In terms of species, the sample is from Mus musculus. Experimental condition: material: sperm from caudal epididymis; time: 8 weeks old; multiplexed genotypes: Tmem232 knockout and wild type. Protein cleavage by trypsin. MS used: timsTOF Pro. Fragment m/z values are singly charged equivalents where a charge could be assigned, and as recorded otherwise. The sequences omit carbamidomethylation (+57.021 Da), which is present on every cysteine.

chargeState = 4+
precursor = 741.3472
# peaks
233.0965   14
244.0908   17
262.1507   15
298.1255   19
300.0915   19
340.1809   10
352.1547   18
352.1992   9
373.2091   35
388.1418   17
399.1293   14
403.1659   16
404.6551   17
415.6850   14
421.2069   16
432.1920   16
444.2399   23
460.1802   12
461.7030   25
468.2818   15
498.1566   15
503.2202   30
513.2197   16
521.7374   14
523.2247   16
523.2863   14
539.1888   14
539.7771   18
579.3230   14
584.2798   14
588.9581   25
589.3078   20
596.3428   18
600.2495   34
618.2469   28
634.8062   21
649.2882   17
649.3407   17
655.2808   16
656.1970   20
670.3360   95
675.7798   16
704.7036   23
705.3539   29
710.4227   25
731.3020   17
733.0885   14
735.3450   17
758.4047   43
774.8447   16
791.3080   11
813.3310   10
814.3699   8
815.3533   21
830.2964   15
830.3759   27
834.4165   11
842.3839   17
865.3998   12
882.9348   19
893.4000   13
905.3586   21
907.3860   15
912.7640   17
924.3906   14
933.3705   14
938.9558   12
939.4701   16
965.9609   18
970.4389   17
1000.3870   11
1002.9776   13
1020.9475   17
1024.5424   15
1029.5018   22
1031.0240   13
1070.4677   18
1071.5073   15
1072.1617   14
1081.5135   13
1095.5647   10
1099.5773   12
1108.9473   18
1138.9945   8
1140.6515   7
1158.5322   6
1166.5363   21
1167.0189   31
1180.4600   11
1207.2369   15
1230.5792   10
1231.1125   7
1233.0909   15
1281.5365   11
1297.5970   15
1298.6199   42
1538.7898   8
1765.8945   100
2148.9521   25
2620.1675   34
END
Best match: TQICKDCYEPELKPELQCPEAPKE (0.99)
PTMs: only the fixed ones
Calculated mass: 2961.3558 Da
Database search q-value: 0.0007
Protein's organism: Mus musculus
Precursor neutral mass: 2961.360 Da
Order not fixed by the main ion series: T1-I3, D6-E9, L12-K13, P14-E15, P19-E20, P22-E24
Annotation: y3 373.2091, y7^2 415.6850, y4 444.2399, int(PELK) 468.2818, b4 503.2202, int(PEAPK) 523.2863, y15^3 588.9581, y6 670.3360, y7-NH3 813.3310, y7 830.3759, y14^2 834.4165, y15^2 882.9348, y16-NH3^2 938.9558, b16^2 1002.9776, y9 1071.5073, y19^2 1166.5363, b9-H2O 1180.4600, y20^2 1230.5792, y11 1297.5970, y13 1538.7898, y21 2620.1675